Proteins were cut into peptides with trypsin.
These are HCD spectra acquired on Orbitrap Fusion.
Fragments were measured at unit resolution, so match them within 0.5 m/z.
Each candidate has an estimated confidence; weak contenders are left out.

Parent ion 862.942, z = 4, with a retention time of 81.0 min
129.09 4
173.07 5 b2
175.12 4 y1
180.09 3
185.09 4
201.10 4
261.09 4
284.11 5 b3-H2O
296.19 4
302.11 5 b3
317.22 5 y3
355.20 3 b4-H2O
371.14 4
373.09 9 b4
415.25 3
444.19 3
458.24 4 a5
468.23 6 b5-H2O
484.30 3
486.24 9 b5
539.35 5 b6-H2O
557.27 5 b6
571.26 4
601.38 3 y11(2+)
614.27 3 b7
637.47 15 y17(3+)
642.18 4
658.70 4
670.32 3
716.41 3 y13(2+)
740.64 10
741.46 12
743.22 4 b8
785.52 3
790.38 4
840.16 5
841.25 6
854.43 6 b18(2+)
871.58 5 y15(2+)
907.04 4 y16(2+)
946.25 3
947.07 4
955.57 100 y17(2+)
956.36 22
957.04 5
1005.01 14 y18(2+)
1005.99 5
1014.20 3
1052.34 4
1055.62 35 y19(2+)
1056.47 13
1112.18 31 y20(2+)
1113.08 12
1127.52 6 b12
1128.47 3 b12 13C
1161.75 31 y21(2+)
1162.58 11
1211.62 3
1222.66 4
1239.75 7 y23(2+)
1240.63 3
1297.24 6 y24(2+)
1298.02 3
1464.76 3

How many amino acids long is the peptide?
33 residues in total.

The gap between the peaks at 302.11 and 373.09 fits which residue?
The difference is 70.98, which corresponds to alanine (A), residue mass 71.04.

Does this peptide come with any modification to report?
None.

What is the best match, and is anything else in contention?
* ATEALAGELDGVVITVPAYFDDAQRQGTKDAAR - 99%

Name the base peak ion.
The signal at m/z 955.57 corresponds to y17(2+), namely the last 17 residues (PAYFDDAQRQGTKDAAR), charge 2+.

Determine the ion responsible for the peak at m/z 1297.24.
m/z 1297.24 is labelled y24(2+), which refers to the last 24 residues (DGVVITVPAYFDDAQRQGTKDAAR), charge 2+.

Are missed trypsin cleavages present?
It contains 2, located after R25 and K29.

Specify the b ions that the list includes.
b2, b3, b4, b5, b6, b7, b8, b12 and b18.